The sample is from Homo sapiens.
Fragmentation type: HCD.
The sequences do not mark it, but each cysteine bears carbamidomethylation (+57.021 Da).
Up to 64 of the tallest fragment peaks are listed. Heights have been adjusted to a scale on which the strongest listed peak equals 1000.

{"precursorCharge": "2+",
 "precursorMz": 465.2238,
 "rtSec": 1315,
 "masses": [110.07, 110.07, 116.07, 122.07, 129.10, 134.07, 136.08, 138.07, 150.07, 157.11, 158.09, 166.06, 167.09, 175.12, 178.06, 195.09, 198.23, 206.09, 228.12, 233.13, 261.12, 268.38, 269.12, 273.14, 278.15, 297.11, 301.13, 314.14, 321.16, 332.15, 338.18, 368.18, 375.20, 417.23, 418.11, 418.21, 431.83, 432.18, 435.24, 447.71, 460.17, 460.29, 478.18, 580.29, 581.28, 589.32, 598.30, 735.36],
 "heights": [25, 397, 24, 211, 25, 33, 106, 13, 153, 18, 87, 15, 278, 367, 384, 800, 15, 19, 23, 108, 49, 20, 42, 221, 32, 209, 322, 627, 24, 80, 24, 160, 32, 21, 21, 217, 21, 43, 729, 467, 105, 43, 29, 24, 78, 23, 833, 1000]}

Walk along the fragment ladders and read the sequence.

The precursor sits at m/z 465.2238 with charge 2+, so the neutral mass is 928.433 Da.

y series from the C-terminal end, starting value H2O + H+ (19.018):
y1 175.12: +156.10 = R
y2 338.18: +163.06 = Y
y3 435.24: +97.06 = P
y4 598.30: +163.06 = Y
y5 735.36: +137.06 = H
MH+ - last y ion: 194.08 = maybe G + H; order not shown

For the b series, read from the N-terminus and start from a proton (1.007):
b2 195.09: +194.08 = maybe G + H; order not shown
b3 332.15: +137.06 = H

The steps fix [194.08]HYPYR, where a mass stands for residues that they leave open.

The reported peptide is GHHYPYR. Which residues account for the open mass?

GH accounts for the 194.08 gap (calc. 194.080).
The peptide's calculated mass is 928.430 Da.

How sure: confident, 99%
Peaks accounted for:
* 175.12 = y1 +R
* 338.18 = y2 +Y
* 435.24 = y3 +P
* 598.30 = y4 +Y
* 735.36 = y5 +H
* 368.18 = y5 2+
* 195.09 = b2 +GH
* 332.15 = b3 +H
* 157.11 = y1-H2O
* 158.09 = y1-NH3
* 321.16 = y2-NH3
* 417.23 = y3-H2O
* 418.21 = y3-NH3
* 580.29 = y4-H2O
* 581.28 = y4-NH3
* 314.14 = b3-H2O
* 167.09 = a2
* 233.13 = int. YP-CO
* 261.12 = int. YP
* 273.14 = int. HY-CO
* 301.13 = int. HY
* 110.07 = Imm-H
* 136.08 = Imm-Y